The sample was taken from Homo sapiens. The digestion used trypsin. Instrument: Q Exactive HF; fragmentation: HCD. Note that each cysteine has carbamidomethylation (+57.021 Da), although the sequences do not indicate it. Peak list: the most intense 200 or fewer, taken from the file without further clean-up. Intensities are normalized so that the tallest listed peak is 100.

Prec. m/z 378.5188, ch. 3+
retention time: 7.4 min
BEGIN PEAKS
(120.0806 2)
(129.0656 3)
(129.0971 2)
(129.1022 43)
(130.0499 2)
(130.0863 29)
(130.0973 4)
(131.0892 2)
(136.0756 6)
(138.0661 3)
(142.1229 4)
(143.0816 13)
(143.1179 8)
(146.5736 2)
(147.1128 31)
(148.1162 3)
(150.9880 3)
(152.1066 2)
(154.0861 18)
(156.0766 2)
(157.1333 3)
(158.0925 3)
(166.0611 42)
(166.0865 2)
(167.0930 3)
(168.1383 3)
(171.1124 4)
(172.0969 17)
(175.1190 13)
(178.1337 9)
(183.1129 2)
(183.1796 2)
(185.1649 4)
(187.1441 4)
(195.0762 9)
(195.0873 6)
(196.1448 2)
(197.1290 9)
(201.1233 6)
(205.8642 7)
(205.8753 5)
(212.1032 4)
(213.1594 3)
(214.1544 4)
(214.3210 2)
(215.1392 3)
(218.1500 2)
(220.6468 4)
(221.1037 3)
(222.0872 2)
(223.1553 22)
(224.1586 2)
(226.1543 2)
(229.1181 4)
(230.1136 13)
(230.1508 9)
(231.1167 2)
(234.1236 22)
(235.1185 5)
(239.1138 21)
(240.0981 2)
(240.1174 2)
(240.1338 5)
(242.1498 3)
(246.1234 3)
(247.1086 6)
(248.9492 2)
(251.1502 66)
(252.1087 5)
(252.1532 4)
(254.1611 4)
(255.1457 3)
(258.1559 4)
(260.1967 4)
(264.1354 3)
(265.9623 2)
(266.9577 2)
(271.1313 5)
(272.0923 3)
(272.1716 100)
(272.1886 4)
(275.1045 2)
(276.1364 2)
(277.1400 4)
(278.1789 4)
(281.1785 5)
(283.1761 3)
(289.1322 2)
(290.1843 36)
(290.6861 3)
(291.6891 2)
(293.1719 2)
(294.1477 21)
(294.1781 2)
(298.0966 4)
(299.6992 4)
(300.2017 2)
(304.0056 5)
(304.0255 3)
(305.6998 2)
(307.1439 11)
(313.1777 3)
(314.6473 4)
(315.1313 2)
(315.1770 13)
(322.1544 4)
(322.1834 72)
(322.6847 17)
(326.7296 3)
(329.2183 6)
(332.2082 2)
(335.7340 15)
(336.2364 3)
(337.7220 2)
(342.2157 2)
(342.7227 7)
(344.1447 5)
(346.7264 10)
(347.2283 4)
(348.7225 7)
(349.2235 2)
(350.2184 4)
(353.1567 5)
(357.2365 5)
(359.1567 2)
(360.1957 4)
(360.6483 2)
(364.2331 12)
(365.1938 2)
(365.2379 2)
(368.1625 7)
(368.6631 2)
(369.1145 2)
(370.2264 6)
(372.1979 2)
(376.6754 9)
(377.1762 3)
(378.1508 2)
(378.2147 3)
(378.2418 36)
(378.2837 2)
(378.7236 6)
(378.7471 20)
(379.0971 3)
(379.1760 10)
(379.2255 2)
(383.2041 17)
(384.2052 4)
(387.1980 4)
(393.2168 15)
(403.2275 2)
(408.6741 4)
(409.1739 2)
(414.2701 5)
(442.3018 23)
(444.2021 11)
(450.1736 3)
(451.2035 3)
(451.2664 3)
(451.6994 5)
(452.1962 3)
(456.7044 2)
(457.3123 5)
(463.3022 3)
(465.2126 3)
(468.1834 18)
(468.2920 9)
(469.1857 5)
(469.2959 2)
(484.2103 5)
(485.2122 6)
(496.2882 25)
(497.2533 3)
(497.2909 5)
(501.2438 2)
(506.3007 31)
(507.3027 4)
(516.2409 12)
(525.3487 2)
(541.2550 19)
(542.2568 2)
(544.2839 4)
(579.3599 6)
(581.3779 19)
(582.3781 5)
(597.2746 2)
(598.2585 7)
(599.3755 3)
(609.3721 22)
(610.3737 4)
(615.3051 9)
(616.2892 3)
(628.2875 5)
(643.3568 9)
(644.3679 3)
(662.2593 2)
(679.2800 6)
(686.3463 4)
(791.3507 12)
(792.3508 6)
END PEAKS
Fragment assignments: 147.1128 [y1] | 307.1439 [y2] | 444.2021 [y3] | 541.2550 [y4] | 271.1313 [y4^2+] | 628.2875 [y5] | 314.6473 [y5^2+] | 791.3507 [y6] | 215.1392 [b2] | 129.1022 [y1-18] | 130.0863 [y1-17] | 289.1322 [y2-18] | 451.2035 [y7-18^2+] | 451.6994 [y7-17^2+] | 197.1290 [b2-18] | 485.2122 [b8-18^2+] | 187.1441 [a2] | 136.0756 [imm Y] | 131.0892 [y1-17 isotope] | 148.1162 [y1 isotope] | 542.2568 [y4 isotope] | 792.3508 [y6 isotope]
Proposed peptides:
1) ITQYSPHCK | 0.90
Modifications: only the fixed ones
Formula: C49H76N14O15S
Share of listed intensity explained: 14%
Bond coverage: 7 of 8
Organism: Homo sapiens
Measured neutral mass: 1132.535 Da
Specificity: one end was not made by the enzyme
Order not fixed by the main ion series: I1-T2